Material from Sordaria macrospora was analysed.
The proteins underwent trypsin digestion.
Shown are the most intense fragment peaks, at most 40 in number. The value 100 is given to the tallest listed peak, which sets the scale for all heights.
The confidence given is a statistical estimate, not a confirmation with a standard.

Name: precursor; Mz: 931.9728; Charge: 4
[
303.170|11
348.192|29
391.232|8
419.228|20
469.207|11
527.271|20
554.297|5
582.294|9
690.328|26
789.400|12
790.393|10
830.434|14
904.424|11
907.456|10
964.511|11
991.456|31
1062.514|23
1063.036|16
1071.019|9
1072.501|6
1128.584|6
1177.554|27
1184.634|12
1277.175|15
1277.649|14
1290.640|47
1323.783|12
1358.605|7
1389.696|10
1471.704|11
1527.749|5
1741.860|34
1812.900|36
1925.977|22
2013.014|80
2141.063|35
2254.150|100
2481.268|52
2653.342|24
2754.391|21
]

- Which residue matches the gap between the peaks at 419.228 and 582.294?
  The observed gap, 163.066, agrees with the residue mass of tyrosine (Y), 163.063.

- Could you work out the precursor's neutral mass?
  (m/z − 1.00728) × 4 = 3723.862 Da.

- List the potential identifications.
  YALAYSSGSATTANILQSLAAGSHVISVSDVYGGTHR
ID confidence: 0.99
Other candidates: -

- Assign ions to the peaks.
  527.27: y5; 690.33: y6; 789.40: y7; 904.42: y8; 991.46: y9; 1177.55: y11; 1290.64: y12; 1389.70: y13; 1741.86: y17; 1812.90: y18; 1925.98: y19; 2013.01: y20; 2141.06: y21; 1071.02: y21++; 2254.15: y22; 2481.27: y24; 2653.34: y26; 2754.39: y27; 348.19: b3; 419.23: b4; 582.29: b5; 1072.50: b11; 1358.61: b14; 1471.70: b15; 1062.51: y21-NH3++; 391.23: a4; 554.30: a5

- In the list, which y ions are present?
  y5, y6, y7, y8, y9, y11, y12, y13, y17, y18, y19, y20, y21, y22, y24, y26 and y27.

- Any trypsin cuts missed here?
  There are none.

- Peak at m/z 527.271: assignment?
  m/z 527.271 corresponds to y5, i.e. the last 5 residues (GGTHR), charge 1+.

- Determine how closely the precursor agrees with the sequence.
  m/z calculated: 931.9696. Resulting error: +3.4 ppm.